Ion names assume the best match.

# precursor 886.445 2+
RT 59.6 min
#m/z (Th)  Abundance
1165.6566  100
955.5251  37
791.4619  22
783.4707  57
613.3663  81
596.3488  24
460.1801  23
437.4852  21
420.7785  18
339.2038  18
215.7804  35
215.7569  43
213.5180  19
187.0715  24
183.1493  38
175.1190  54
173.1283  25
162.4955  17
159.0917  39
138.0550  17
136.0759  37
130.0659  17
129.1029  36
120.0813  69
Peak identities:
120.08  imm F
175.12  y1
187.07  b2
613.37  y5
783.47  y7
955.53  y9
1165.66  y11
Peptide: ADDGFTPLGDAVPILDR 0.90
Matched intensity: 48%; Bond coverage: 6 of 16; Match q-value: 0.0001; Observed mass: 1770.875 Da; Cleavage: one end was not made by the enzyme; Residues whose order the peaks leave open: A1-D2, D3-T6, P7-L8, G9-D10, A11-V12, P13-D16

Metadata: Trypsin shaving of the conidial surface of four Aspergillus species (A. fumigatus, A. fischeri, A. oerlinghausenensis, A. lentulus) in resting and swollen (4 h germinated) conidia. The aim is to find surface proteins unique to A. fumigatus. Three biological replicates per species. Experimental condition: material: conidial surface peptides (trypsin shaving); medium: potato dextrose agar. For digestion, trypsin was used. Instrument for these spectra: Q Exactive HF.